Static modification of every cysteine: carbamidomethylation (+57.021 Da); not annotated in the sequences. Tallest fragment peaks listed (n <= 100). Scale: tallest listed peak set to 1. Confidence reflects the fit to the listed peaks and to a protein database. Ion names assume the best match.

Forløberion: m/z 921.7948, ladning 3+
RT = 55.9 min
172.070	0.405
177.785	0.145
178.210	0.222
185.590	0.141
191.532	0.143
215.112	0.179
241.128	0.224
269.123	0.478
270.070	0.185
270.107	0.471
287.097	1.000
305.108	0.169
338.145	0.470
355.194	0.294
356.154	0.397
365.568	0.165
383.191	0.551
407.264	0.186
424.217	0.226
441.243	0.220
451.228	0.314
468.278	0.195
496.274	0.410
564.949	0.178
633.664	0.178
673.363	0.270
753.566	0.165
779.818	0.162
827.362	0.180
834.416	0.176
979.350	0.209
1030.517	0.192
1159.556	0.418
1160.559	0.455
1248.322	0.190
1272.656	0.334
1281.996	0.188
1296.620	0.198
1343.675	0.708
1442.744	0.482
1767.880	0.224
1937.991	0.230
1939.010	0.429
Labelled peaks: 407.26 [y3] | 673.36 [y5] | 1030.52 [y8] | 1159.56 [y9] | 1343.68 [y11] | 1442.74 [y12] | 1937.99 [y17] | 172.07 [b2] | 287.10 [b3] | 270.07 [b3-NH3] | 269.12 [internal-PGN] | 270.11 [internal-PGD] | 355.19 [internal-SIPG] | 356.15 [internal-PGNS] | 383.19 [internal-IPGD] | 496.27 [internal-PGDLI] | 1160.56 [y9 isotope] | 1939.01 [y17 isotope]
Best hit: GNDAPGNSIPGDLIVAIEEVEHEFLK
Confidence: 90%
Other possibilities: nothing close
Mods: none | Formula: C122H191N31O42 | Theoretical neutral mass: 2762.3763 Da | Intensity explained: 59% | Backbone bonds with an ion: 9 of 25 | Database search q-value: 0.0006 | Source protein: Chaperone protein DnaJ (dnaJ, A5F9S3) | Protein positions: 230-255 | Taxon: Flavobacterium johnsoniae | Neutral mass: 2762.363 Da | Residues whose order the peaks leave open: G1-N2, A4-I9, P10-I14, A16-I17, E19-E21, H22-E23, F24-K26

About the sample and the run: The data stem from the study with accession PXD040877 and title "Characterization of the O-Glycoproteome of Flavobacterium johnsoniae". Taxonomy: Flavobacterium johnsoniae UW101. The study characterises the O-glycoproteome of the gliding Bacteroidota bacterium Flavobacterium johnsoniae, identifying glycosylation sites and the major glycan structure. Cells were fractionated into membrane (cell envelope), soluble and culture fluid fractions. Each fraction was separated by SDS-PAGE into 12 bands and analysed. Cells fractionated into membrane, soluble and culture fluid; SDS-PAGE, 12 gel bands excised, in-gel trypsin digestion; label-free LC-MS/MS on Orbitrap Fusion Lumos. The sample: strain: UW101; material: soluble fraction; extract: SDS-PAGE gel bands, trypsin digest. Peptides were generated by digestion with trypsin. The data come from Orbitrap Fusion Lumos.